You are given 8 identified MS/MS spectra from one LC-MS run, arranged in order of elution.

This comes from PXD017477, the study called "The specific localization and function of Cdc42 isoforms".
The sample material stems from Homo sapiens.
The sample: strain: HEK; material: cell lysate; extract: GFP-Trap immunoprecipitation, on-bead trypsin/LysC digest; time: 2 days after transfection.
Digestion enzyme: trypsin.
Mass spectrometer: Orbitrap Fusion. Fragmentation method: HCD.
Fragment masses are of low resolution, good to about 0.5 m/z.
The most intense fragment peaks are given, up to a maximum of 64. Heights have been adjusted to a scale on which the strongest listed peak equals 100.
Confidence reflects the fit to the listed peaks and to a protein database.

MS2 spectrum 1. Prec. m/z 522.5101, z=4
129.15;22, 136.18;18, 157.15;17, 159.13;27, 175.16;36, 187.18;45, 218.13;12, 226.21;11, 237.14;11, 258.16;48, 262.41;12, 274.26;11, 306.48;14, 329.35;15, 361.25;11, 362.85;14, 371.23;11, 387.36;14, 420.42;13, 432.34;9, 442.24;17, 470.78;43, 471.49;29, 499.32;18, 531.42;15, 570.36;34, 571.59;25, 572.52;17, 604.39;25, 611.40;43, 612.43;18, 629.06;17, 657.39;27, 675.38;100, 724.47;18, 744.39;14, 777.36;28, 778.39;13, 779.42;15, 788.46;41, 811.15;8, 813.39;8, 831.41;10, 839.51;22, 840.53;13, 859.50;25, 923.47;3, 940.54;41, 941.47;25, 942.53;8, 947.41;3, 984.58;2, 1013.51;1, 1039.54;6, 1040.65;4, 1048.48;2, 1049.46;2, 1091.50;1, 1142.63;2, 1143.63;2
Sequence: KPTDGASSSNCVTDISHLVR (90%)
Fragment ions: 157.15 y1-H2O, 175.16 y1, 226.21 b2, 274.26 y2, 306.48 y5²⁺, 329.35 b7²⁺, 362.85 y6²⁺, 387.36 y3, 420.42 y7²⁺, 442.24 b4, 470.78 y8²⁺, 499.32 b5, 570.36 b6, 611.40 y5, 612.43 y5 13C, 629.06 y11²⁺, 657.39 b7, 724.47 y6, 744.39 b8, 813.39 b9-H2O, 831.41 b9, 839.51 y7, 840.53 y7 13C, 940.54 y8, 941.47 y8 13C, 1039.54 y9, 1040.65 y9 13C, 1048.48 b11, 1049.46 b11 13C, 1142.63 y10

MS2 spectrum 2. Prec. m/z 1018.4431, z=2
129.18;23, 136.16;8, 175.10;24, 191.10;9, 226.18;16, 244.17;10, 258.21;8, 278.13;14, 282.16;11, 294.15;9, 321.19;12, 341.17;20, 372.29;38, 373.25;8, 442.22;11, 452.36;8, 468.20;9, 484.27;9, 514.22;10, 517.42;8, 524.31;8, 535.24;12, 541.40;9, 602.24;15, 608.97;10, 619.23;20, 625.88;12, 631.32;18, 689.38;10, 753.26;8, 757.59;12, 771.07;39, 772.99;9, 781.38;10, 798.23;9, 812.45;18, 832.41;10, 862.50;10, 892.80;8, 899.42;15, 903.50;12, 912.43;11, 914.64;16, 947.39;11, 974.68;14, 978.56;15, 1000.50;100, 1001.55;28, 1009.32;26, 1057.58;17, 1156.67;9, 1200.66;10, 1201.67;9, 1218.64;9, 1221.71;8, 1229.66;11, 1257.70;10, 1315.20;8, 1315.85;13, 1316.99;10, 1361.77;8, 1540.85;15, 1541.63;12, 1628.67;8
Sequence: SCSMSPQDTVTSYNYPQK (90%)
Fragment ions: 129.18 y1-H2O, 136.16 imm. Y, 191.10 b2, 258.21 y2-NH3, 278.13 b3, 372.29 y3, 373.25 y3 13C, 468.20 a5, 517.42 y4-H2O, 535.24 y4, 631.32 y5-H2O, 771.07 y13²⁺, 812.45 y6, 899.42 y7, 914.64 y16-H2O²⁺, 1000.50 y8, 1001.55 y8 13C, 1009.32 precursor-H2O²⁺, 1200.66 y10, 1201.67 y10 13C, 1540.85 y13

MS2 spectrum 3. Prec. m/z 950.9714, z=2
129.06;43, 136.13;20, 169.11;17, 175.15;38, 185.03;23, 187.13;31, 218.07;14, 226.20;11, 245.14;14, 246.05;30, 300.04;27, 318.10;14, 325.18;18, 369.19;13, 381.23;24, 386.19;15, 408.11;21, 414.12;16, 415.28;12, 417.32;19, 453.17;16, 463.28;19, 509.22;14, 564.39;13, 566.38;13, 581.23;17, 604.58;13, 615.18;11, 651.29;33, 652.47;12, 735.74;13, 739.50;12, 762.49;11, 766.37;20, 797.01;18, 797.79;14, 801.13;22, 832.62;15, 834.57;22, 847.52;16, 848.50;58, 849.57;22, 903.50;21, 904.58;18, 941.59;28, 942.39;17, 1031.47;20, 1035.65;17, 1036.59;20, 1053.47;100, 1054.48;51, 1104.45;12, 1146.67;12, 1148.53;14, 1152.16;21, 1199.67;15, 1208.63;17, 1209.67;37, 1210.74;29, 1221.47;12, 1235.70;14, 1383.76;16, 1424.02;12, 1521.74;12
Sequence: LWGDRYFDPANGKFSK (90%)
Fragment ions: 129.06 y1-H2O, 136.13 imm. Y, 300.04 b2, 381.23 y3, 509.22 y4, 566.38 y5, 834.57 b14²⁺, 848.50 y8, 849.57 y8 13C, 1036.59 b8-NH3, 1053.47 b8, 1054.48 b8 13C, 1221.47 b10

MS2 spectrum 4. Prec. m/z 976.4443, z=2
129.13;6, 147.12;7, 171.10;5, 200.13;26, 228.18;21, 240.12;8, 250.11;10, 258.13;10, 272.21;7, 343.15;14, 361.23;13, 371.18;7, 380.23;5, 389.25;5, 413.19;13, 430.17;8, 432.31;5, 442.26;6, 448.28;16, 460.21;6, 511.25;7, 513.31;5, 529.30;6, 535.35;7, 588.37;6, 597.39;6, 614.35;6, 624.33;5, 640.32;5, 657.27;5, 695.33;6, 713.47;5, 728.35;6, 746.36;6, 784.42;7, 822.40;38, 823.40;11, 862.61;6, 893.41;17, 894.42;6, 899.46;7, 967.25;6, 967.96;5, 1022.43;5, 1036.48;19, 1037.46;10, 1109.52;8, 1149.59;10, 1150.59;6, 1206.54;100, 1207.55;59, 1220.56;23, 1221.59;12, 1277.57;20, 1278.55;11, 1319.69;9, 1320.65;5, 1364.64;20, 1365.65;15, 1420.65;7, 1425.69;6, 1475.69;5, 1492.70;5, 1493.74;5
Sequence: VASMAQSAPSEAPSCSPFGK (90%)
Fragment ions: 129.13 y1-H2O, 147.12 y1, 171.10 b2, 240.12 b3-H2O, 258.13 b3, 361.23 a4, 371.18 b4-H2O, 389.25 b4, 430.17 y4-H2O, 432.31 a5, 442.26 b5-H2O, 448.28 y4, 460.21 b5, 535.35 y5, 588.37 b6, 657.27 b7-H2O, 728.35 b8-H2O, 746.36 b8, 822.40 y8, 823.40 y8 13C, 893.41 y9, 894.42 y9 13C, 1022.43 y10, 1109.52 y11, 1206.54 y12, 1207.55 y12 13C, 1277.57 y13, 1278.55 y13 13C, 1364.64 y14, 1365.65 y14 13C, 1475.69 y15-NH3, 1492.70 y15, 1493.74 y15 13C

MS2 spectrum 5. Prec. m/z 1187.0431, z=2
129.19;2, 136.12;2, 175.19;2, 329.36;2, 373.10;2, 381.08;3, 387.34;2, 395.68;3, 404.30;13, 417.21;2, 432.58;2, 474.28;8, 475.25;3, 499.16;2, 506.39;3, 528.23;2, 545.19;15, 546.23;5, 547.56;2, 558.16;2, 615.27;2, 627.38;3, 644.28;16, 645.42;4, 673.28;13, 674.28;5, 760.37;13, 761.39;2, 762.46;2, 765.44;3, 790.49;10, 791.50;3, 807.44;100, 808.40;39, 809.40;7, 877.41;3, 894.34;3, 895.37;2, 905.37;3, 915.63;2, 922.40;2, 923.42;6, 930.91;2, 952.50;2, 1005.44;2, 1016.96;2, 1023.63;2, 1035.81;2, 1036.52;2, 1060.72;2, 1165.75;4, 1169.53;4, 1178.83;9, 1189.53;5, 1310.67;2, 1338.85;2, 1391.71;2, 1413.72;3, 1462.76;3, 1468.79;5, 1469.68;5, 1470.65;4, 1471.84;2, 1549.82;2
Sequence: (ac)-MENGAVYSPTTEEDPGPARGPR (90%)
Fragment ions: 136.12 imm. Y, 175.19 y1, 329.36 y3, 417.21 b3, 474.28 b4, 475.25 b4 13C, 528.23 b5-NH3, 545.19 b5, 546.23 b5 13C, 627.38 b6-NH3, 644.28 b6, 645.42 b6 13C, 790.49 y8-NH3 or b7-NH3, 807.44 y8, 808.40 y8 13C, 877.41 b8-NH3, 894.34 b8, 905.37 y9-NH3, 922.40 y9, 1178.83 precursor-NH3²⁺, 1462.76 y14-NH3

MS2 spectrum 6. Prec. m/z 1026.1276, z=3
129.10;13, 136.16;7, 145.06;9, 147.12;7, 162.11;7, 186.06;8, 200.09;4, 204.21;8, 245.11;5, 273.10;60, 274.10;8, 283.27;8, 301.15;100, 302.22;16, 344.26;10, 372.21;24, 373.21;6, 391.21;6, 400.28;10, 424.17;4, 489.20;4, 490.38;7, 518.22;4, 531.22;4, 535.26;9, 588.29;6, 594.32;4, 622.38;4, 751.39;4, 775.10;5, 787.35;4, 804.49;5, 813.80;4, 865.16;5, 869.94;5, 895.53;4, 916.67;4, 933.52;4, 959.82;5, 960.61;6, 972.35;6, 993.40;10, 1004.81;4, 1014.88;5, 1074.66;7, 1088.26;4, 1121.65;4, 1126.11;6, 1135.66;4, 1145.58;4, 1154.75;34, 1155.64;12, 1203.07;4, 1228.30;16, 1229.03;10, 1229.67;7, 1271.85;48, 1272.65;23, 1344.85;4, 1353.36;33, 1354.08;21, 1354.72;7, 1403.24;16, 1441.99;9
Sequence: SGQVYSFGCNDEGALGRDTSVEGSEMVPGK (90%)
Fragment ions: 129.10 y1-H2O, 136.16 imm. Y, 145.06 b2, 147.12 y1, 186.06 y2-H2O, 204.21 y2, 245.11 a3, 273.10 b3, 283.27 y3-H2O, 301.15 y3, 344.26 a4, 372.21 b4, 373.21 b4 13C, 400.28 y4, 518.22 b5-NH3, 531.22 y5, 535.26 b5, 594.32 a6, 622.38 b6, 751.39 b7-H2O, 775.10 y15²⁺, 787.35 y8-NH3, 804.49 y8, 895.53 y18²⁺, 933.52 y9, 1074.66 y21²⁺, 1126.11 y22²⁺, 1145.58 y23-H2O²⁺, 1154.75 y23²⁺, 1228.30 y24²⁺, 1271.85 y25²⁺, 1353.36 y26²⁺

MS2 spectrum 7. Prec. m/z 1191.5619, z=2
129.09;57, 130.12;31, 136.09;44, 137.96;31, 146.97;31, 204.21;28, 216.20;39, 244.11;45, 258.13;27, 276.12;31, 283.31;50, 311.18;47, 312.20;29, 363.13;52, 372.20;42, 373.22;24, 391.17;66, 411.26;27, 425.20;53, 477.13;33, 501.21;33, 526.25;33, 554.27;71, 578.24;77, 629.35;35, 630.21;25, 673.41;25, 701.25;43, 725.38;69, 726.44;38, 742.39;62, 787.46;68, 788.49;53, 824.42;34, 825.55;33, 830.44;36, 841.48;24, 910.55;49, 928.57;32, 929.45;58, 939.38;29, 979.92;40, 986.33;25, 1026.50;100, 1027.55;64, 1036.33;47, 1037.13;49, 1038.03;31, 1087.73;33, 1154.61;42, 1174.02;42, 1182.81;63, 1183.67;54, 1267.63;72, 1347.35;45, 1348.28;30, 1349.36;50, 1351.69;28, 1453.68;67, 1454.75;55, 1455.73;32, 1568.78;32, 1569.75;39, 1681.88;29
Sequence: YFNEFLDGELKSDVFTNSEK (99%)
Fragment ions: 129.09 y1-H2O, 258.13 y2-H2O, 276.12 y2, 283.31 a2, 311.18 b2, 363.13 y3, 425.20 b3, 477.13 y4, 526.25 a4, 554.27 b4, 578.24 y5, 673.41 a5, 701.25 b5, 725.38 y6, 726.44 y6 13C, 824.42 y7, 841.48 y15²⁺, 929.45 b7, 939.38 y8, 986.33 b8, 1026.50 y9, 1027.55 y9 13C, 1154.61 y10, 1182.81 precursor-H2O²⁺, 1267.63 y11, 1453.68 y13, 1454.75 y13 13C, 1568.78 y14, 1681.88 y15

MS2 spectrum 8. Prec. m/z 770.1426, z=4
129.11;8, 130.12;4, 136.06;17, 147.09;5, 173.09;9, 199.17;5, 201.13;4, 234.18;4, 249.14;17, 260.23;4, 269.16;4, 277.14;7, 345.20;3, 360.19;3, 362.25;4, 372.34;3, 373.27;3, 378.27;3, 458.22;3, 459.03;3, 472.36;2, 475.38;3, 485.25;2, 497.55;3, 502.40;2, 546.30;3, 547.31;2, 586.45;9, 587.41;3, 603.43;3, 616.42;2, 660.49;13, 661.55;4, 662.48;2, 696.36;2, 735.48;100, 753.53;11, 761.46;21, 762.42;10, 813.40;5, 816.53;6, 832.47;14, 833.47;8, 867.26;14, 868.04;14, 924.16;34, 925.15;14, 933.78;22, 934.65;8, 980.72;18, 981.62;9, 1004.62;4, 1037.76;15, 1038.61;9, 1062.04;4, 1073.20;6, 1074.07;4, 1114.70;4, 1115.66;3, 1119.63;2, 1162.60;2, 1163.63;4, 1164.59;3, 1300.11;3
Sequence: LWGDHGQEALESAHVCLINATATGTEILK (90%)
Fragment ions: 129.11 y1-H2O, 147.09 y1, 260.23 y2, 472.36 b4, 485.25 y4-NH3, 502.40 y4, 586.45 y5-NH3, 587.41 y5-NH3 13C, 603.43 y5, 660.49 y6, 661.55 y6 13C, 761.46 y7, 762.42 y7 13C, 832.47 y8, 833.47 y8 13C, 867.26 b16²⁺, 924.16 b17²⁺, 933.78 y9, 934.65 y9 13C, 980.72 b18²⁺, 1004.62 y10, 1037.76 b19²⁺, 1073.20 b20²⁺